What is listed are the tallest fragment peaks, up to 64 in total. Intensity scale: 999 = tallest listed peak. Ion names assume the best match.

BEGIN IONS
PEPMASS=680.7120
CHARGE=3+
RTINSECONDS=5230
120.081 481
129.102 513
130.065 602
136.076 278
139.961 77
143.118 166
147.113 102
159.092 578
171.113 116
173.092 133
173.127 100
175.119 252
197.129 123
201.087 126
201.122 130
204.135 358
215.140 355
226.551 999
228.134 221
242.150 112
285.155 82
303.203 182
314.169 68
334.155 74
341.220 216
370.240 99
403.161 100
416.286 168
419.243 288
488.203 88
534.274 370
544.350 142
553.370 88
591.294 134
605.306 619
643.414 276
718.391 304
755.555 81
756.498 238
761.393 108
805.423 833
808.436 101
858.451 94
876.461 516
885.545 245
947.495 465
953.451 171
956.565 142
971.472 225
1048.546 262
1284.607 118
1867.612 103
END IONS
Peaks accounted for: 147.113 -> y1+ +K, 204.135 -> y2+ +G, 303.203 -> y3+ +V, 416.286 -> y4+ +L, 544.350 -> y5+ +Q, 643.414 -> y6+ +V, 756.498 -> y7+ +I, 885.545 -> y8+ +E, 956.565 -> y9+ +A, 971.472 -> b8+, 1284.607 -> b11+ +LAE, 947.495 -> b17++, 129.102 -> y1-H2O+, 370.240 -> y7-NH3++, 953.451 -> b8-H2O+, 534.274 -> b9-NH3++, 215.140 -> a2+, 314.169 -> internal-LAE, 341.220 -> internal-IVQ, 488.203 -> internal-KEDD
Proposed sequence: EILQKEDDLAEIVQLVGK - 99%
Precursor mass error: -0.4 ppm
Matched intensity: 35%
Backbone bonds with an ion: 10 of 17
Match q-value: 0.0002
Precursor neutral mass: 2039.114 Da
Residues the ladder does not order: E1-D8
Another precursor seems to contribute: LKQQYFWTAASLADIMR, charge 3, m/z 681.36; its peaks: 175.119 -> y1+, 419.243 -> y3+, 605.306 -> y5+, 718.391 -> y6+, 805.423 -> y7+, 808.436 -> b6+, 876.461 -> y8+, 1048.546 -> y10+

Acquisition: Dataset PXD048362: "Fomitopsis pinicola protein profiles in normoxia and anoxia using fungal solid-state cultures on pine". The sample was obtained from Fomitopsis pinicola. Protein digestion was performed with trypsin. Data acquired on Orbitrap Exploris 480.